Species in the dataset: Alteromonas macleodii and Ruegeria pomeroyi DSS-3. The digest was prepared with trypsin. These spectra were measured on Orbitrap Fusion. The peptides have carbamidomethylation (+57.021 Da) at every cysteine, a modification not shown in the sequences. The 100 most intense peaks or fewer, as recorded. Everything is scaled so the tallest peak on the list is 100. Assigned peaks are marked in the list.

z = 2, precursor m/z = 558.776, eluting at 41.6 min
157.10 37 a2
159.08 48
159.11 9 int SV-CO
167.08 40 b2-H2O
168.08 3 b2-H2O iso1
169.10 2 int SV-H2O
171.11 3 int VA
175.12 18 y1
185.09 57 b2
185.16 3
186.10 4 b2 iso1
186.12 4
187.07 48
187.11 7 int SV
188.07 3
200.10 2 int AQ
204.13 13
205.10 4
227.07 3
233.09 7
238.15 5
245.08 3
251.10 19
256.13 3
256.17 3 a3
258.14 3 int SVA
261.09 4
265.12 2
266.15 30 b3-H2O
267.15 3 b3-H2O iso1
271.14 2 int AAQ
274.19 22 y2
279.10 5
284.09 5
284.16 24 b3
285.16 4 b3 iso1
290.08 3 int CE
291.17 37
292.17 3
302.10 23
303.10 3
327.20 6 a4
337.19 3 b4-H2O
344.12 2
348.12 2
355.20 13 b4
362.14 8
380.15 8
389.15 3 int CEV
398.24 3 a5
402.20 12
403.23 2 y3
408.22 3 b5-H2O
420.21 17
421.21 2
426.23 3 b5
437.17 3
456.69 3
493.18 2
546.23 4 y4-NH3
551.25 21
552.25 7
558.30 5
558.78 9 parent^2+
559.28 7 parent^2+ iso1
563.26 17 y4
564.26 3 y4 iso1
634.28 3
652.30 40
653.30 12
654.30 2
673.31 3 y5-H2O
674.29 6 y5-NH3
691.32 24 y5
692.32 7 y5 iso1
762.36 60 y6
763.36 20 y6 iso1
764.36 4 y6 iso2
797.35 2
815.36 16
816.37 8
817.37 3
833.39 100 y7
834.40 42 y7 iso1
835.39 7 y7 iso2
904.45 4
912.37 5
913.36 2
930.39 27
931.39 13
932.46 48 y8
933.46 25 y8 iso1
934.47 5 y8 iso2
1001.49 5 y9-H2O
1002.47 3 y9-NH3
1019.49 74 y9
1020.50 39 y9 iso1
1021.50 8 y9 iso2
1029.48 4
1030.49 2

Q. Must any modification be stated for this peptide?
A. Negative.

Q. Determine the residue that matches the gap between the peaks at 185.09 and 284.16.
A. Taking the difference yields 99.07, in agreement with valine (V), residue mass 99.07.

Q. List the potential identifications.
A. PSVAAQCEVR
How sure: very strong

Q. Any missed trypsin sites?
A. It has none.

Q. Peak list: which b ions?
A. b2, b3, b4 and b5.